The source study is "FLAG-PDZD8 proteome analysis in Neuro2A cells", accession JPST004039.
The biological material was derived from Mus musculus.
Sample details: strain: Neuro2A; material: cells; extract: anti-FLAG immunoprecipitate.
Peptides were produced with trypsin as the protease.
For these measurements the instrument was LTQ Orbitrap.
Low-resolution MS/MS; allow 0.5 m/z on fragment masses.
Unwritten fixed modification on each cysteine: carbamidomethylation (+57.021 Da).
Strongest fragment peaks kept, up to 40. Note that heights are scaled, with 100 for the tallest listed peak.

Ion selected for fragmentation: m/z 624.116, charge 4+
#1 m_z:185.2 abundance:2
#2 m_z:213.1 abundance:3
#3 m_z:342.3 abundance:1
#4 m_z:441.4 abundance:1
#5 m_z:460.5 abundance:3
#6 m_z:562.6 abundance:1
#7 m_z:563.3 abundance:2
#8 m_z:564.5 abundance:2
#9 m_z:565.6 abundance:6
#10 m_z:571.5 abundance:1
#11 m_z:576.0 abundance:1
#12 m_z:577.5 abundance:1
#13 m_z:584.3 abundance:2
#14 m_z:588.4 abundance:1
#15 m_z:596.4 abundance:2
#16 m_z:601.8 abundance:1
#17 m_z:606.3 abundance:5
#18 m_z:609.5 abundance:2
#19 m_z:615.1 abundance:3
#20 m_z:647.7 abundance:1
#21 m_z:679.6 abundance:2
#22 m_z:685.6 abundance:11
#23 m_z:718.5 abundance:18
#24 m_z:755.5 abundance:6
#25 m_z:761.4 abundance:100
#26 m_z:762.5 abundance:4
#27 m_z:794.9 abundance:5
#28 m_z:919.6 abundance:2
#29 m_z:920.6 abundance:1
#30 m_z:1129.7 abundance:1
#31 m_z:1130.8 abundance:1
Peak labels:
919.6 y8
460.5 y8++
609.5 y16+++
718.5 y19+++ +VNL
761.4 y20+++ +E
213.1 b2 +LV
920.6 y8 isotope
Proposed peptide: LVEVNLNNIKNIPIPTLKDFAK (good, 90%)
Modifications: none
Explained intensity: 66%
Bonds covered: 4 of 21
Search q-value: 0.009
From protein: Tropomodulin-3 (Tmod3, Q9JHJ0)
Protein positions: 200-221
Taxon: Mus musculus
Order not shown by the fragments: L1-V2, V4-L6, N7-I14, P15-K22